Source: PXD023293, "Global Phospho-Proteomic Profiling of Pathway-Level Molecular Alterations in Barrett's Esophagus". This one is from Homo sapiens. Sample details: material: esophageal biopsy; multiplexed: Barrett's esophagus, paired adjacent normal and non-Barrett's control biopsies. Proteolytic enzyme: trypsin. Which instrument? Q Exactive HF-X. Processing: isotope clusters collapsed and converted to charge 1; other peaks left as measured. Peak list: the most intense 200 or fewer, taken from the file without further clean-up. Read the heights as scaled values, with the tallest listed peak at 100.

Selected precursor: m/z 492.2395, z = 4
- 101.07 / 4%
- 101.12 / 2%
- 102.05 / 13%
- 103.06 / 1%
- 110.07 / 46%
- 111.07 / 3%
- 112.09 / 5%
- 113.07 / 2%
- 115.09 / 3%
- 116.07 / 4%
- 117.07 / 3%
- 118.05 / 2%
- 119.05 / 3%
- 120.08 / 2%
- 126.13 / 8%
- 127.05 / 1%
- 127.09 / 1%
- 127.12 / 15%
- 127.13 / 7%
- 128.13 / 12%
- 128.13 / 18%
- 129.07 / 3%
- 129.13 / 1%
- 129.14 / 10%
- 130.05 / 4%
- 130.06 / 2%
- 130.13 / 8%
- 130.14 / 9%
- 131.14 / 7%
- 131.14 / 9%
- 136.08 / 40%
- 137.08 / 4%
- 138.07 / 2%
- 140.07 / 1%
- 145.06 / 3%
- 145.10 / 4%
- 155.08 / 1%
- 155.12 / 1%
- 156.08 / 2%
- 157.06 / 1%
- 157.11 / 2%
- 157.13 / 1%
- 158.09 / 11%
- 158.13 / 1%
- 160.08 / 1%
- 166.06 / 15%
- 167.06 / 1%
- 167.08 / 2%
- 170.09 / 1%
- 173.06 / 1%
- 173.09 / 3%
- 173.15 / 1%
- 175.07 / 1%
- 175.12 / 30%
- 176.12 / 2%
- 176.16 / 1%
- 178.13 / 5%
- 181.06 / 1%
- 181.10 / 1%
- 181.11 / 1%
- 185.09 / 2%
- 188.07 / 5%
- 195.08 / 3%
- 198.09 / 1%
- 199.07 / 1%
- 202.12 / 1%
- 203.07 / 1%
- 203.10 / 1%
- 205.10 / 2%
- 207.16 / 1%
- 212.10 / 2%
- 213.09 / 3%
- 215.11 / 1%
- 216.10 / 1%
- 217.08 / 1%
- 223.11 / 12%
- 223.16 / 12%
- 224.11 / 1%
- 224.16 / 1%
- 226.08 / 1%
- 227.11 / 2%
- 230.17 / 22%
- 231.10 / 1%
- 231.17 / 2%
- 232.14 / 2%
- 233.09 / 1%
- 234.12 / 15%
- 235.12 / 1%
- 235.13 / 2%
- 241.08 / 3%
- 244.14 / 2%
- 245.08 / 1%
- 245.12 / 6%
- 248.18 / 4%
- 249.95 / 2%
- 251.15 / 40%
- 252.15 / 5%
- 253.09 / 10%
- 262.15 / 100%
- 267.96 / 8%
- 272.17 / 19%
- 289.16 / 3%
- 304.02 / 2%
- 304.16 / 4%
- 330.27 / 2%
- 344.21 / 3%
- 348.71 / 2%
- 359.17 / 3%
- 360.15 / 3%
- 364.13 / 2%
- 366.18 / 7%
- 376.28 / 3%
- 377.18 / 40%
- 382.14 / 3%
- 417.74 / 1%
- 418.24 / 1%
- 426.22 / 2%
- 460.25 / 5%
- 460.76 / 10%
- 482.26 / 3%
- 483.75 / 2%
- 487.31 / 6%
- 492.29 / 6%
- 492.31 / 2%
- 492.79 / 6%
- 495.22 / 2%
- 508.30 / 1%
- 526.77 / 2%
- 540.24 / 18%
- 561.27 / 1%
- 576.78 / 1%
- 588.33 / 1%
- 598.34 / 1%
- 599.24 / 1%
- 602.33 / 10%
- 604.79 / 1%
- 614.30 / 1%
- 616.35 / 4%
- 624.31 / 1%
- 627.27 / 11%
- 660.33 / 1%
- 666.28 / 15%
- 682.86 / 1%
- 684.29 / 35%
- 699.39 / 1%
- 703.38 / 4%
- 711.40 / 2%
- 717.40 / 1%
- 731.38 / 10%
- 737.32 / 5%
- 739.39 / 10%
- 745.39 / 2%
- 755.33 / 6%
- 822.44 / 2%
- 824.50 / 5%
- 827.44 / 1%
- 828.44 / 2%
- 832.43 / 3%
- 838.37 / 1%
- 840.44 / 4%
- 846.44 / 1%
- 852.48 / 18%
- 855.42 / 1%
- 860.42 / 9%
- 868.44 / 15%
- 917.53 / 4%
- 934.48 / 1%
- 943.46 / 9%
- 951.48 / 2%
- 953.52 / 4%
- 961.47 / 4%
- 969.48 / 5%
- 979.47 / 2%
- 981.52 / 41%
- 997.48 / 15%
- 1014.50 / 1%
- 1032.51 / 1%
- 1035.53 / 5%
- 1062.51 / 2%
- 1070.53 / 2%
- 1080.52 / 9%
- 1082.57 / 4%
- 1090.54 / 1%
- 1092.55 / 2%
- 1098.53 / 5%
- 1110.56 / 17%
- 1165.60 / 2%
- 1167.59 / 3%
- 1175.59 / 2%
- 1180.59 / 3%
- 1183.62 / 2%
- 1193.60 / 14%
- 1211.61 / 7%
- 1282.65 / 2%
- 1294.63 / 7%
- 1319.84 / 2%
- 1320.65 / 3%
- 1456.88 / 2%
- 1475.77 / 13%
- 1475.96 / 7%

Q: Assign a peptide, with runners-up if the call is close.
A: {"LHDEK(+229.16)EETAGSYDSR": "99%"}

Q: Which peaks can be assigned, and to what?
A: [(101.07, "int(AG-CO)"), (102.05, "imm. E"), (103.06, "imm. E iso1"), (110.07, "imm. H"), (111.07, "imm. H iso1"), (112.09, "imm. R-NH3"), (117.07, "int(GS-CO)"), (126.13, "reporter"), (127.05, "int(GS-H2O)"), (127.12, "reporter"), (127.13, "reporter"), (128.13, "reporter"), (128.13, "reporter"), (129.07, "int(AG)"), (129.13, "reporter"), (129.14, "reporter"), (130.13, "reporter"), (130.14, "reporter"), (131.14, "reporter"), (131.14, "reporter"), (136.08, "imm. Y"), (137.08, "imm. Y iso1"), (145.06, "int(GS)"), (145.10, "int(TA-CO)"), (155.08, "int(TA-H2O)"), (157.11, "y1-H2O"), (158.09, "y1-NH3"), (173.09, "int(TA)"), (175.07, "int(DS-CO)"), (175.12, "y1"), (176.12, "y1 iso1"), (198.09, "int(AGS-H2O)"), (203.07, "int(DS)"), (203.10, "int(ET-CO)"), (213.09, "int(ET-H2O)"), (216.10, "int(AGS)"), (217.08, "int(DE-CO)"), (223.16, "a2"), (224.16, "a2 iso1"), (230.17, "cleaved tag"), (231.10, "int(ET)"), (231.17, "cleaved tag iso1"), (244.14, "y2-H2O"), (245.08, "int(DE)"), (245.12, "y2-NH3"), (251.15, "b2"), (252.15, "b2 iso1"), (253.09, "int(HD)"), (262.15, "y2"), (359.17, "y3-H2O"), (360.15, "y3-NH3"), (364.13, "int(HDE-H2O)"), (366.18, "b3"), (377.18, "y3"), (382.14, "int(HDE)"), (417.74, "b5-H2O(2+)"), (418.24, "b5-H2O(2+) iso1"), (482.26, "b6-H2O(2+)"), (487.31, "int(EK(+229.16))"), (495.22, "b4"), (540.24, "y4"), (598.34, "int(EK(+229.16)E-H2O)"), (602.33, "int(DEK(+229.16))"), (616.35, "int(EK(+229.16)E)"), (627.27, "y5"), (666.28, "y6-H2O"), (684.29, "y6"), (717.40, "int(K(+229.16)EET)"), (731.38, "int(DEK(+229.16)E)"), (737.32, "y7-H2O"), (739.39, "int(HDEK(+229.16))"), (745.39, "int(EK(+229.16)EE)"), (755.33, "y7"), (838.37, "y8-H2O"), (852.48, "b5"), (953.52, "a6"), (981.52, "b6"), (1082.57, "a7"), (1092.55, "b7-H2O"), (1110.56, "b7"), (1183.62, "a8"), (1193.60, "b8-H2O"), (1211.61, "b8"), (1282.65, "b9")]